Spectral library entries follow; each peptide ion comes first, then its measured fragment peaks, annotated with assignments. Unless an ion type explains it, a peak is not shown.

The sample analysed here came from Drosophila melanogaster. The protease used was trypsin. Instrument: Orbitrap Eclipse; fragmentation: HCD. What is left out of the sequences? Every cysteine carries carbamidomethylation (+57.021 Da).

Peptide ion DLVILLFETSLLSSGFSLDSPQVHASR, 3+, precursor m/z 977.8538
> 175.1186 [74] <y(1)>
> 185.1643 [73] <internal LV-CO>
> 199.1799 [82] <internal IL-CO>
> 201.1229 [438] <a(2)>
> 213.1595 [95] <internal LV>
> 227.1746 [161] <internal IL>
> 229.1178 [786] <b(2)>
> 262.1526 [74] <y(2)>
> 292.1271 [62] <internal SGF>
> 300.1928 [69] <a(3)>
> 302.1709 [71] <internal TSL>
> 326.2438 [58] <internal LVI>
> 328.1861 [1000] <b(3)>
> 333.1879 [191] <y(3)>
> 413.2054 [57] <internal LDSP>
> 441.2364 [107] <y(8)(2+)>
> 441.2698 [678] <b(4)>
> 470.2457 [329] <y(4)>
> 554.3544 [355] <b(5)>
> 569.3103 [73] <y(5)>
> 667.4362 [142] <b(6)>
> 794.4235 [394] <y(7)>
> 844.4218 [97] <y(16)(2+)>
> 881.4563 [769] <y(8)>
> 995.0016 [72] <y(19)(2+)>
> 996.4825 [375] <y(9)>
> 1059.5227 [62] <y(20)(2+)>
> 1109.5656 [194] <y(10)>
> 1133.0605 [104] <y(21)(2+)>
> 1189.5974 [141] <y(22)(2+)>
> 1196.5989 [359] <y(11)>
> 1343.6677 [146] <y(12)>
> 1383.6681 [70] <y(13)-NH3>
> 1400.6841 [323] <y(13)>
> 1487.7203 [364] <y(14)>
> 1556.7455 [82] <y(15)-H2O>
> 1574.7502 [535] <y(15)>
> 1687.8359 [326] <y(16)>
Match confidence: very high, 99%

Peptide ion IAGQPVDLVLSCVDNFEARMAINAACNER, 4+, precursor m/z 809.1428
> 157.1333 [144] <a(2)>
> 173.1282 [98] <internal LS-CO>
> 175.1185 [134] <y(1)>
> 185.1280 [264] <b(2)>
> 185.1646 [116] <internal LV-CO>
> 186.0870 [84] <internal GQ>
> 201.1231 [122] <internal LS>
> 213.1595 [112] <internal LV>
> 228.1337 [119] <internal IN>
> 229.1182 [73] <internal DL>
> 242.1493 [81] <b(3)>
> 248.0696 [91] <internal SC>
> 257.1245 [90] <internal AGQ>
> 312.1553 [304] <internal PVD>
> 370.2081 [270] <b(4)>
> 425.2392 [212] <internal PVDL>
> 524.3075 [192] <internal PVDLV>
> 566.3278 [90] <b(6)>
> 578.2354 [208] <y(4)>
> 637.3914 [134] <internal PVDLVL>
> 649.2714 [338] <y(5)>
> 681.3553 [272] <b(7)>
> 688.8303 [166] <y(12)(2+)>
> 720.3084 [232] <y(6)>
> 753.3495 [260] <y(13)(2+)>
> 794.4388 [361] <b(8)>
> 826.8842 [224] <y(14)(2+)>
> 834.3511 [466] <y(7)>
> 883.9054 [466] <y(15)(2+)>
> 893.5071 [453] <b(9)>
> 932.9042 [98] <y(16)-NH3(2+)>
> 941.4187 [1000] <y(16)(2+)>
> 947.4303 [150] <y(8)>
> 990.9534 [485] <y(17)(2+)>
> 1006.5889 [104] <b(10)>
> 1062.4530 [166] <y(18)-NH3(2+)>
> 1070.9692 [450] <y(18)(2+)>
> 1105.9764 [162] <y(19)-NH3(2+)>
> 1114.4838 [817] <y(19)(2+)>
> 1162.5177 [126] <y(20)-NH3(2+)>
> 1171.0270 [417] <y(20)(2+)>
> 1220.5527 [93] <y(21)(2+)>
> 1334.6193 [93] <y(23)(2+)>
Match confidence: very high, 99%

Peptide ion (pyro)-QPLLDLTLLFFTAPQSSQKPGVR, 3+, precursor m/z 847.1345
> 181.0970 [58] <a(2)>
> 187.1438 [38] <internal LT-CO>
> 199.1801 [110] <internal LL-CO>
> 209.0917 [71] <b(2)>
> 215.1386 [66] <internal LT>
> 227.1746 [57] <internal LL>
> 233.1644 [53] <internal LF-CO>
> 261.1593 [51] <internal LF>
> 267.1483 [65] <internal FF-CO>
> 294.1808 [201] <a(3)>
> 295.1438 [46] <internal FF>
> 310.2124 [42] <internal LTL-H2O>
> 312.1547 [56] <internal DLT-H2O>
> 322.1755 [51] <b(3)>
> 328.2222 [80] <internal LTL>
> 330.1652 [70] <internal DLT>
> 342.2014 [209] <internal LLD>
> 378.1806 [73] <internal FFT-H2O>
> 396.1906 [49] <internal FFT>
> 407.2647 [261] <a(4)>
> 428.2605 [269] <y(4)>
> 435.2595 [166] <b(4)>
> 443.2483 [74] <internal LDLT>
> 542.2975 [199] <y(10)(2+)>
> 550.2859 [384] <b(5)>
> 556.3514 [46] <y(5)>
> 577.8163 [48] <y(11)(2+)>
> 628.3413 [49] <y(12)(2+)>
> 656.3340 [87] <internal PQSSQK>
> 663.3697 [58] <b(6)>
> 701.8762 [80] <y(13)(2+)>
> 746.4067 [159] <b(7)-H2O>
> 764.4197 [66] <b(7)>
> 775.4079 [123] <y(14)(2+)>
> 831.9478 [115] <y(15)(2+)>
> 858.4766 [117] <y(8)>
> 859.4831 [158] <b(8)-H2O>
> 888.4853 [77] <y(16)(2+)>
> 939.0110 [69] <y(17)(2+)>
> 939.5146 [94] <y(17)(2+) isotope>
> 986.5336 [68] <y(9)>
> 995.5547 [46] <y(18)(2+)>
> 996.0530 [63] <y(18)(2+) isotope>
> 1066.5577 [37] <y(10)-NH3>
> 1083.5870 [1000] <y(10)>
> 1154.6224 [255] <y(11)>
> 1255.6726 [364] <y(12)>
> 1402.7380 [224] <y(13)>
> 1549.8047 [161] <y(14)>
> 1663.8916 [37] <b(15)-H2O>
Match confidence: very high, 99%